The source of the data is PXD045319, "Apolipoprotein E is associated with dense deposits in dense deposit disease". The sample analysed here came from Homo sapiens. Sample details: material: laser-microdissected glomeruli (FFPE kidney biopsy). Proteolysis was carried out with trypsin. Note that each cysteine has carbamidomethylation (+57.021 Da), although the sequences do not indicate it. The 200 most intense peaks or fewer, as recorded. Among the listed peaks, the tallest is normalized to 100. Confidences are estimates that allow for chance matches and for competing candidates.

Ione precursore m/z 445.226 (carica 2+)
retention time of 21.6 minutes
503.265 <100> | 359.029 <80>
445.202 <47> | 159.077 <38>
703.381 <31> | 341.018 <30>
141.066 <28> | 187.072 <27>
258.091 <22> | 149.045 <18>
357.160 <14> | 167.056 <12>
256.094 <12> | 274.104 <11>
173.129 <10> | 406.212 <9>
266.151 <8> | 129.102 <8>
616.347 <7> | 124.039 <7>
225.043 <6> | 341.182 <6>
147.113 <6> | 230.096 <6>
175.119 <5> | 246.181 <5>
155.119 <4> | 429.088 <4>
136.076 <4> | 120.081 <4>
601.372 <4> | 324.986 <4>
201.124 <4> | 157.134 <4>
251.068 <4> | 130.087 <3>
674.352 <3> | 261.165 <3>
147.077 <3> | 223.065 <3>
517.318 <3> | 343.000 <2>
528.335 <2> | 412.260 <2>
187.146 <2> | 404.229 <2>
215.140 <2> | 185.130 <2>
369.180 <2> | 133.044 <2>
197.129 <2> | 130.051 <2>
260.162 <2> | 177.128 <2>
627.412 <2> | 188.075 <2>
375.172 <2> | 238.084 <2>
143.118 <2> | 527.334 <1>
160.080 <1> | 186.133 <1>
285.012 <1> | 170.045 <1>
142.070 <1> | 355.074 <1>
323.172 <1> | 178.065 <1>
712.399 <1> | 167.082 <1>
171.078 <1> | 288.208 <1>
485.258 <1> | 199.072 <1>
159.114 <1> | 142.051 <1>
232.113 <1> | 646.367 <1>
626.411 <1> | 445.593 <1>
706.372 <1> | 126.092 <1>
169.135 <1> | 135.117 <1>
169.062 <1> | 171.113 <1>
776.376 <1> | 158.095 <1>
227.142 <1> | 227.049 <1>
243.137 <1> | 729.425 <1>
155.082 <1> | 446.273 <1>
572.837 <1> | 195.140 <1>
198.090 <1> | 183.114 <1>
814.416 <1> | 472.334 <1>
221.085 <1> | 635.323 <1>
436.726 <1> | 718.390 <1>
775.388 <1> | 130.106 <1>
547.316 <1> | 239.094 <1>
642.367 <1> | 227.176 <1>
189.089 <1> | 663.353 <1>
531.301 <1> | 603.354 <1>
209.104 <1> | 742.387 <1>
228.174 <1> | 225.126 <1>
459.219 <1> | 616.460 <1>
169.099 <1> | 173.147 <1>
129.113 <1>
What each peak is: 147.113 = y1, 246.181 = y2, 406.212 = y3, 503.265 = y4, 616.347 = y5, 703.381 = y6, 187.072 = b2, 274.104 = b3, 129.102 = y1-H2O, 130.087 = y1-NH3, 485.258 = y4-H2O, 814.416 = y7-H2O, 169.062 = b2-H2O, 256.094 = b3-H2O, 369.180 = b4-H2O, 159.077 = a2, 173.129 = int. SL-CO, 183.114 = int. SL-H2O, 201.124 = int. SL, 230.096 = int. PC-CO, 258.091 = int. PC, 357.160 = int. PCV, 133.044 = Imm-C(cam), 160.080 = a2+i, 188.075 = b2+i
Possible peptides:
- GESLPCVK 0.99
Elemental formula: C37H64N10O13S; Bond coverage: 6 of 7; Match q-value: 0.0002; Species: Homo sapiens; Measured neutral mass: 888.437 Da